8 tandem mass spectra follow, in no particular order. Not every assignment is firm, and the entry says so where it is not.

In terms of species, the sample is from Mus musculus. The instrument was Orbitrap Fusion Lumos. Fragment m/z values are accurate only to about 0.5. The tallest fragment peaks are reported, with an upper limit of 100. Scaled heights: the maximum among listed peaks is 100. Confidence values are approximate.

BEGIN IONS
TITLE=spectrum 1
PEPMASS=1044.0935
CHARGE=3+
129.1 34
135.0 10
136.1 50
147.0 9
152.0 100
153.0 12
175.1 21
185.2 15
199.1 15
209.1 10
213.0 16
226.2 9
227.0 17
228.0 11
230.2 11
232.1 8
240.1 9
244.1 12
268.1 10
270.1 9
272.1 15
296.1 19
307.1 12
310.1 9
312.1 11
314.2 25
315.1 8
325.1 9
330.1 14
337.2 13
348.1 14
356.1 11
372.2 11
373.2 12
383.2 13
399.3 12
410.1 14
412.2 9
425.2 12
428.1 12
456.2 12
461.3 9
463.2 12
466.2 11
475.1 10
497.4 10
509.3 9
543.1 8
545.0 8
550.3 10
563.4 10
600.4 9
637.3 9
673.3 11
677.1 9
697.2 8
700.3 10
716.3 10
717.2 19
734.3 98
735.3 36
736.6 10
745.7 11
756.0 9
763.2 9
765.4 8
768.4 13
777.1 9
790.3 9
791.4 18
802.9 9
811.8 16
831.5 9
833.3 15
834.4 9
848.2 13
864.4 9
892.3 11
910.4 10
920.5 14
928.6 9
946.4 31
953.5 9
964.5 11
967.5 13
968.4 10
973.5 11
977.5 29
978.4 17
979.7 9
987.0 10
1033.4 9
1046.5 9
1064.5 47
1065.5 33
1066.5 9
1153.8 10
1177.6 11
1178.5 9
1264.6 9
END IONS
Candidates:
* EDKS[+79.9663]PSEESTTTTS[+79.9663]PESISGSVPSSGSSGR (20%)
* EDKS[+79.9663]PS[+79.9663]EESTTTTSPESISGSVPSSGSSGR (15%)
* EDKS[+79.9663]PSEES[+79.9663]TTTTSPESISGSVPSSGSSGR (15%)
* EDKS[+79.9663]PSEEST[+79.9663]TTTSPESISGSVPSSGSSGR (10%)
The fragments leave the site open.
Neutral mass: 3129.259 Da
Marked peaks for the leading candidate: 175.1 = y1 | 227.0 = b2-H2O | 232.1 = y2 | 356.1 = b3-NH3 | 373.2 = b3 | 463.2 = y5 | 550.3 = y6 | 637.3 = y7 | 716.3 = y8-H2O | 734.3 = y8 | 735.3 = y8 iso1 | 920.5 = y10 | 928.6 = b17-H3PO4++ | 977.5 = y11 | 978.4 = y11 iso1 | 1046.5 = y12-H2O | 1064.5 = y12 | 1065.5 = y12 iso1 | 1177.6 = y13 | 1178.5 = y13 iso1 | 1264.6 = y14

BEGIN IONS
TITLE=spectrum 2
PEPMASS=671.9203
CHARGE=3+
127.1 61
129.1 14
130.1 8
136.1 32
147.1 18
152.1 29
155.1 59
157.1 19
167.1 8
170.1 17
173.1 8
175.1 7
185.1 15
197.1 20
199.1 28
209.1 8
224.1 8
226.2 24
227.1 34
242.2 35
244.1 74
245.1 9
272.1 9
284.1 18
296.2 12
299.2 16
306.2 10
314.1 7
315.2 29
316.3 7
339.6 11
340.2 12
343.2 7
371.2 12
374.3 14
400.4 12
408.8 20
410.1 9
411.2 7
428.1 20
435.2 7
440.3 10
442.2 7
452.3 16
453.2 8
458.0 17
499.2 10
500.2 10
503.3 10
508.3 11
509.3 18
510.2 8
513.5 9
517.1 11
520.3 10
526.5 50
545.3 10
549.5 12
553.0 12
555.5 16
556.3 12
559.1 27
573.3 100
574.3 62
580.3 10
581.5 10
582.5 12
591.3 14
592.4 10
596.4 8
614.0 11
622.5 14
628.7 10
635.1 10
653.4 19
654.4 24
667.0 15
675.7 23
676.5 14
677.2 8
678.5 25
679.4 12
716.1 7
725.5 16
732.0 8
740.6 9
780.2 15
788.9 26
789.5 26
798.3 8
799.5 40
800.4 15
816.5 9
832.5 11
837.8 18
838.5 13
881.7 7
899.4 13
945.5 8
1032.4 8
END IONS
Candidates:
* GPSPEGSSSSES[+79.9663]S[+79.9663]PEHAPK (50%)
* GPSPEGSSSS[+79.9663]ESS[+79.9663]PEHAPK (15%)
* GPSPEGSSS[+79.9663]SESS[+79.9663]PEHAPK (10%)
* GPSPEGS[+79.9663]SSSESS[+79.9663]PEHAPK (10%)
The fragments leave the site open.
Neutral mass: 2012.739 Da
Marked peaks for the leading candidate: 127.1 = a2 | 129.1 = y1-H2O | 147.1 = y1 | 155.1 = b2 | 224.1 = b3-H2O | 226.2 = y2-H2O | 227.1 = y2-NH3 or y4++ | 242.2 = b3 | 244.1 = y2 | 315.2 = y3 | 435.2 = y4-NH3 | 440.3 = a5 | 452.3 = y4 | 581.5 = y5 | 678.5 = y6 | 679.4 = y6 iso1 | 789.5 = y15-H3PO4++ | 838.5 = y15++

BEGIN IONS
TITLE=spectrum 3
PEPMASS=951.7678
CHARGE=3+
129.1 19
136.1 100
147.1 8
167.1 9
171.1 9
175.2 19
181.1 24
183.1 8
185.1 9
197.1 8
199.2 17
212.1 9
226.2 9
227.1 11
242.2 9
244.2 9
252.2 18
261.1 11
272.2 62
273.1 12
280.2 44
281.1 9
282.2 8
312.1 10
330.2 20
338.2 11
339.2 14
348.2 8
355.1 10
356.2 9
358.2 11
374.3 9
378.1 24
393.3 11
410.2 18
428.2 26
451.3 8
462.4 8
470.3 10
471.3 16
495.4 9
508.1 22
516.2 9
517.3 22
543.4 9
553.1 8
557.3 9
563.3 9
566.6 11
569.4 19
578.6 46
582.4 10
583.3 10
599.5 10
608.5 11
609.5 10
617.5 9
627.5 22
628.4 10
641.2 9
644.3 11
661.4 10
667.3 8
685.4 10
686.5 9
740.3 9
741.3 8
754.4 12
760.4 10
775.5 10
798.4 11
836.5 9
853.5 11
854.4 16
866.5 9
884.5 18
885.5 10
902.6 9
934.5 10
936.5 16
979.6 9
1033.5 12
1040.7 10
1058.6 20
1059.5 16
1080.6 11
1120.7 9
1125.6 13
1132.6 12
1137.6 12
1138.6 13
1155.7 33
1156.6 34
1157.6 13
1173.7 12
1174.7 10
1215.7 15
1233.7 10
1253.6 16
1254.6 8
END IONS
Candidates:
* S[+79.9663]PLLSASHSGNVTPTAPPYLQESS[+79.9663]PR (75%)
* S[+79.9663]PLLSASHSGNVTPTAPPYLQES[+79.9663]SPR (5%)
* SPLLSASHS[+79.9663]GNVTPTAPPYLQESS[+79.9663]PR (5%)
* SPLLSAS[+79.9663]HSGNVTPTAPPYLQESS[+79.9663]PR (5%)
The fragments leave the site open.
Protein match: Type 2 phosphatidylinositol 4,5-bisphosphate 4-phosphatase (Pip4p2, Q9CZX7); Neutral mass: 2852.282 Da
Marked peaks for the leading candidate: 136.1 = immonium Y | 167.1 = b2-H3PO4 | 175.2 = y1 | 272.2 = y2 | 280.2 = b3-H3PO4 | 378.1 = b3 | 393.3 = b4-H3PO4 | 517.3 = b11-H3PO4++ | 557.3 = y5-H3PO4 | 578.6 = y10-H3PO4++ or y9++ | 617.5 = b13-H3PO4++ | 685.4 = y6-H3PO4 | 775.5 = b8-H3PO4 | 798.4 = y7-H3PO4 | 979.6 = b19++ | 1033.5 = b11-H3PO4 | 1058.6 = y9-H3PO4 | 1132.6 = b12-H3PO4 | 1138.6 = y21++ or y9-H2O | 1155.7 = y10-H3PO4 | 1156.6 = y9 | 1157.6 = y9 iso1 | 1233.7 = b13-H3PO4 | 1253.6 = y10 | 1254.6 = y10 iso1

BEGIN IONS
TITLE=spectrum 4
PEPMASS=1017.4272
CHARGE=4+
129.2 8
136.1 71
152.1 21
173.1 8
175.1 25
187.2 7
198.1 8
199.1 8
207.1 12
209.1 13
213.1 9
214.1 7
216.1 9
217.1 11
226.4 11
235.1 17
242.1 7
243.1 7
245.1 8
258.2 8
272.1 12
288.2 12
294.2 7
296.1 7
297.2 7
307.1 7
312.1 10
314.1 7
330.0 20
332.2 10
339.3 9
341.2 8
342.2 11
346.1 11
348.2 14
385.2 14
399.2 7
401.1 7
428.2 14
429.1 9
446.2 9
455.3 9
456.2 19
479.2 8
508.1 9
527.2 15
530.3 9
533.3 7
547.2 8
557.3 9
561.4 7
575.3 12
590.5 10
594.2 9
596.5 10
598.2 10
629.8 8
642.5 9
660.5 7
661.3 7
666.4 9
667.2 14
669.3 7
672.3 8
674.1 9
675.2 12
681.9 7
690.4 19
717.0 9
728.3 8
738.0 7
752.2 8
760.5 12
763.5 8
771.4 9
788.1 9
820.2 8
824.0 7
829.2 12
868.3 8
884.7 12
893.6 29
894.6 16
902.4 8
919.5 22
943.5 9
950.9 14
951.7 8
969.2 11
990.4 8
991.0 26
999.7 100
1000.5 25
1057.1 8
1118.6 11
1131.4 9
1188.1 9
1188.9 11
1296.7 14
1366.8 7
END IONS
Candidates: none found
Neutral mass: 4065.680 Da

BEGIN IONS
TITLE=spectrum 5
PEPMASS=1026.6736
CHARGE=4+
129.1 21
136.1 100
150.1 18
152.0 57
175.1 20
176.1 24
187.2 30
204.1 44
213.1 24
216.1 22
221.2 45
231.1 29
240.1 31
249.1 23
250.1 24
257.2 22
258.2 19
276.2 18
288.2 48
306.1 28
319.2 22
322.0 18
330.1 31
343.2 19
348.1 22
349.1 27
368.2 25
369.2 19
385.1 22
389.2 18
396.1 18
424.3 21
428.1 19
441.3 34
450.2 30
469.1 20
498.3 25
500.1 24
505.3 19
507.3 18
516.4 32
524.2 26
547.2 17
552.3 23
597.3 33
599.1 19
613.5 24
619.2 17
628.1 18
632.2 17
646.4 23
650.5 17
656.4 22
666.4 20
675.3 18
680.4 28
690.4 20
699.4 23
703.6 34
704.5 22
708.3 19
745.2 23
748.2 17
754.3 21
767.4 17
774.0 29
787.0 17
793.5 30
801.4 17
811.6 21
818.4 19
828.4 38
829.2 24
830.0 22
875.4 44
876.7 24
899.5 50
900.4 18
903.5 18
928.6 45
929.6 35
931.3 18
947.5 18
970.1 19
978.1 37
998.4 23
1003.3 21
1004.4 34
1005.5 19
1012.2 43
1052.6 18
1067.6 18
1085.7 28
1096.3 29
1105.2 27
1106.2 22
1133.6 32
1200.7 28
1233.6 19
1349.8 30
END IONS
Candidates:
* FTGYQTIQQQS[+79.9663]SSETEGEGGNTADASSEEEGDRVEDGK (25%)
* FTGYQTIQQQSS[+79.9663]SETEGEGGNTADASSEEEGDRVEDGK (25%)
* FTGYQTIQQQSSS[+79.9663]ETEGEGGNTADASSEEEGDRVEDGK (25%)
* FTGYQT[+79.9663]IQQQSSSETEGEGGNTADASSEEEGDRVEDGK (15%)
The fragments leave the site open.
Protein match: Hepatoma-derived growth factor-related protein 3 (Hdgfl3, Q9JMG7); Neutral mass: 4102.665 Da
Marked peaks for the leading candidate: 129.1 = y1-H2O | 136.1 = immonium Y | 204.1 = y2 | 221.2 = a2 | 231.1 = b2-H2O | 249.1 = b2 | 288.2 = b3-H2O | 306.1 = b3 | 319.2 = y3 | 469.1 = b4 | 547.2 = y5 | 597.3 = b5 | 675.3 = y12++ or y20+++ | 680.4 = b6-H2O | 703.6 = y6 | 793.5 = b7-H2O | 801.4 = y7-NH3 | 818.4 = y7 | 875.4 = y8 | 1004.4 = y9 | 1005.5 = y9 iso1 | 1012.2 = y20++ | 1067.6 = b9 | 1105.2 = y22++ | 1133.6 = y10 | 1349.8 = y12

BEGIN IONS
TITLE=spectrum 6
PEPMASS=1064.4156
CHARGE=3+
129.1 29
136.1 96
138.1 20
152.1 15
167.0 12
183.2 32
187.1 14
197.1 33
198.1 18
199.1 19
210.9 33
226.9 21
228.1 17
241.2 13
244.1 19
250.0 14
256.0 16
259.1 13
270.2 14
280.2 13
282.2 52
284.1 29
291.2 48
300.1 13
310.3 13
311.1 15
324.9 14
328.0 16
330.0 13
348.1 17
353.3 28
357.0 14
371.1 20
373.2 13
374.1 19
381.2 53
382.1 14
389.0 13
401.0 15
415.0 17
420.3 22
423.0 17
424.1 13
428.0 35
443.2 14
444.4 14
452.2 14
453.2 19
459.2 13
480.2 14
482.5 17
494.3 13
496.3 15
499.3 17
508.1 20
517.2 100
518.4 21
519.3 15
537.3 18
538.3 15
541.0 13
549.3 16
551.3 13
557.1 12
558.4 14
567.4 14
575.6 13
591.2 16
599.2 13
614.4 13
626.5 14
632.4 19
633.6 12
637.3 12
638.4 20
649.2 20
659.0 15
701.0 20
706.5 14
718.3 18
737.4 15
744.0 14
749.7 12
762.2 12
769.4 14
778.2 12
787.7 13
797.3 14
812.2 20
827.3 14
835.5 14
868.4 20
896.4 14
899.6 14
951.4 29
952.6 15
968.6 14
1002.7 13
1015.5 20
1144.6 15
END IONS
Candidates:
* VPIAVGESDFENLNTEDVS[+79.9663]S[+79.9663]ES[+79.9663]DPEGSK (40%)
* VPIAVGESDFENLNT[+79.9663]EDVS[+79.9663]S[+79.9663]ESDPEGSK (20%)
* VPIAVGESDFENLNT[+79.9663]EDVS[+79.9663]SES[+79.9663]DPEGSK (15%)
* VPIAVGESDFENLNT[+79.9663]EDVSS[+79.9663]ES[+79.9663]DPEGSK (5%)
The fragments leave the site open.
Protein match: Sodium channel protein type 8 subunit alpha (Scn8a, Q9WTU3); Neutral mass: 3190.225 Da
Marked peaks for the leading candidate: 129.1 = y1-H2O | 197.1 = b2 | 210.9 = y4++ | 282.2 = a3 | 291.2 = y3 | 310.3 = b3 | 353.3 = a4 | 381.2 = b4 | 382.1 = b4 iso1 | 420.3 = y4 | 517.2 = y5 | 518.4 = y5 iso1 | 537.3 = b6 | 632.4 = y6 or y11-H3PO4++ | 868.4 = b9 | 1015.5 = b10 | 1144.6 = b11

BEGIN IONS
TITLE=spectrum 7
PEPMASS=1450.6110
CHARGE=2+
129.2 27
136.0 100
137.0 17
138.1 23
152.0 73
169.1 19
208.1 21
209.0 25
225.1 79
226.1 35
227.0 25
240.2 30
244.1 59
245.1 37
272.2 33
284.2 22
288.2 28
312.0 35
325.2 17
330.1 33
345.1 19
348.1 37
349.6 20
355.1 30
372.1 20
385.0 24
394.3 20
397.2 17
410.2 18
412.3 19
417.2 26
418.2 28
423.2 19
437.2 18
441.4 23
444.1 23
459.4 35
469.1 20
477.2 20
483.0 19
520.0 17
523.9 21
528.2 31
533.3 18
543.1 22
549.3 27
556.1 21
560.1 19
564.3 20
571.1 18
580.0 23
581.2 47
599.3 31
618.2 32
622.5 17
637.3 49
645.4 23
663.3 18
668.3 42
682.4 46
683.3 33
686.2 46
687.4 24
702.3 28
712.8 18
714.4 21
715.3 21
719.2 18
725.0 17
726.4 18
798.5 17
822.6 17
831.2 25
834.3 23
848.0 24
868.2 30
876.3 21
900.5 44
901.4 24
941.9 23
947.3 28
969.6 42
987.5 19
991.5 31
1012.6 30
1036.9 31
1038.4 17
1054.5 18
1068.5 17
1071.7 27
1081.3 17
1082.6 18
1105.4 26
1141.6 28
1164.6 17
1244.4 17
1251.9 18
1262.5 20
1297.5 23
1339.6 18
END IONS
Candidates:
* SHSESASPSALSSS[+79.9663]PNNLS[+79.9663]PTGWSQPK (55%)
* SHSESASPSALSS[+79.9663]SPNNLS[+79.9663]PTGWSQPK (35%)
The fragments leave the site open.
Protein match: RAF proto-oncogene serine/threonine-protein kinase (Raf1, Q99N57); Neutral mass: 2899.207 Da
Marked peaks for the leading candidate: 225.1 = b2 | 244.1 = y2 | 284.2 = a3 | 312.0 = b3 | 372.1 = y3 | 423.2 = b4-H2O | 441.4 = b4 or y4-H2O | 459.4 = y4 | 528.2 = b5 | 581.2 = b6-H2O | 599.3 = b6 | 645.4 = y5 | 668.3 = b7-H2O | 686.2 = b7 | 687.4 = b7 iso1 | 702.3 = y6 | 900.5 = y8 | 901.4 = y8 iso1 | 969.6 = y9-H3PO4 | 1054.5 = b11 | 1082.6 = y10-H3PO4 | 1141.6 = b12 | 1297.5 = b14-H3PO4

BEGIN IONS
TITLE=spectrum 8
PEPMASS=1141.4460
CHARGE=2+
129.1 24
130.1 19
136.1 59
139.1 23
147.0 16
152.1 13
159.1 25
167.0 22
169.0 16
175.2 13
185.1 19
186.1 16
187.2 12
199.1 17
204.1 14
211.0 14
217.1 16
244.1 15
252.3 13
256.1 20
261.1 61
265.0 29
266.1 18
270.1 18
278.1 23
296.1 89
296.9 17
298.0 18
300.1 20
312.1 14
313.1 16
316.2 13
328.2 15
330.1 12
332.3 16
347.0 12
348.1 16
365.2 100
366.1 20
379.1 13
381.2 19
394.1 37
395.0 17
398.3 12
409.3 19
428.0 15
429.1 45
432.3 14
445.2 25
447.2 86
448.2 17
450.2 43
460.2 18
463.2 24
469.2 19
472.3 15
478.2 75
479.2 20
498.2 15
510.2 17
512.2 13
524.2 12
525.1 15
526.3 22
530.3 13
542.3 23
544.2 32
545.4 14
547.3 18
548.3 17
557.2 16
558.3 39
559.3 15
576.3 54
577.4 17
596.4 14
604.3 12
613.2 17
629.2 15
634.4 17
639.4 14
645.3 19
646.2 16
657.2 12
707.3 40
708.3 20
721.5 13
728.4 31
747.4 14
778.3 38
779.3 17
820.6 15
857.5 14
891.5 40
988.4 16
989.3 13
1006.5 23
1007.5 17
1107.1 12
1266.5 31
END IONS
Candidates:
* S[+79.9663]PES[+79.9663]LSSPAMEDLAMEWGGK (50%)
* S[+79.9663]PESLSS[+79.9663]PAMEDLAMEWGGK (25%)
* S[+79.9663]PESLS[+79.9663]SPAMEDLAMEWGGK (20%)
The fragments leave the site open.
Protein match: Microtubule-associated protein 1A (Map1a, Q9QYR6); Neutral mass: 2280.877 Da
Marked peaks for the leading candidate: 147.0 = y1 | 159.1 = immonium W | 167.0 = b2-H3PO4 | 204.1 = y2 | 244.1 = y3-NH3 | 261.1 = y3 | 265.0 = b2 | 296.1 = b3-H3PO4 | 394.1 = b3 | 429.1 = y4-H2O | 447.2 = y4 | 448.2 = y4 iso1 | 463.2 = b4-H3PO4 | 558.3 = y5-H2O | 576.3 = y5 | 577.4 = y5 iso1 | 707.3 = y6 | 708.3 = y6 iso1 | 778.3 = y7 | 779.3 = y7 iso1 | 891.5 = y8 | 988.4 = a9 | 1006.5 = y9 | 1007.5 = y9 iso1 | 1266.5 = y11